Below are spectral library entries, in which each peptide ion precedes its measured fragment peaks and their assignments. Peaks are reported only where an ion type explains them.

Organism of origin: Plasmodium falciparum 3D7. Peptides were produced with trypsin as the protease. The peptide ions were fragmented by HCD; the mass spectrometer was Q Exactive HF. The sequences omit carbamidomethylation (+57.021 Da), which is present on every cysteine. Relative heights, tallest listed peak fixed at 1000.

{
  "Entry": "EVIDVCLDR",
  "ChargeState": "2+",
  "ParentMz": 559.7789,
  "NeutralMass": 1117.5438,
  "peakList": {"86.097": [1000, "Imm-L/I"], "201.124": [711, "a(2)"], "175.119": [565, "y(1)"], "229.118": [402, "b(2)"], "777.356": [360, "y(6)"], "662.329": [304, "y(5)"], "563.262": [213, "y(4)"], "890.436": [212, "y(7)"], "102.055": [193, "a(1)"], "211.108": [158, "b(2)-H2O"], "84.045": [114, "Imm-E-H2O"], "403.233": [71, "y(3)"], "273.119": [60, "y(2)-NH3"], "260.107": [60, "VC internal"], "290.145": [60, "y(2)"], "112.087": [57, "Imm-R-NH3"], "158.092": [55, "y(1)-NH3"], "546.233": [52, "y(4)-NH3"], "324.192": [48, "b(3)-H2O"], "133.043": [47, "Imm-C(cam)"], "386.203": [36, "y(3)-NH3"], "375.133": [28, "DVC internal"], "389.152": [28, "CLD internal"], "439.220": [23, "b(4)-H2O"], "88.040": [22, "Imm-D"], "328.186": [22, "VID internal"]}
}
Reliability: almost certain

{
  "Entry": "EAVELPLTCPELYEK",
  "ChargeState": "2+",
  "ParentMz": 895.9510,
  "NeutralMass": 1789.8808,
  "peakList": {"1249.611": [1000, "y(10)"], "201.087": [969, "b(2)"], "778.399": [836, "y(6)"], "300.155": [503, "b(3)"], "282.145": [464, "b(3)-H2O"], "136.076": [453, "Imm-Y"], "147.113": [354, "y(1)"], "429.198": [354, "b(4)"], "1039.478": [349, "y(8)"], "340.187": [318, "ELP internal"], "472.224": [310, "PLTC internal"], "938.433": [292, "y(7)"], "129.102": [258, "y(1)-H2O"], "130.086": [253, "y(1)-NH3"], "173.092": [243, "a(2)"], "552.305": [207, "y(4)"], "183.077": [185, "b(2)-H2O"], "387.132": [181, "CPE internal"], "439.219": [166, "y(3)"], "312.191": [154, "PLT internal"], "411.188": [135, "b(4)-H2O"], "698.318": [130, "PLTCPE internal"], "632.288": [121, "PELYE internal"], "1152.555": [113, "y(9)"], "503.252": [106, "PELY internal"], "500.216": [96, "CPEL internal"], "401.204": [87, "a(4)"], "294.182": [86, "PLT-H2O internal"], "276.156": [77, "y(2)"]}
}
Reliability: almost certain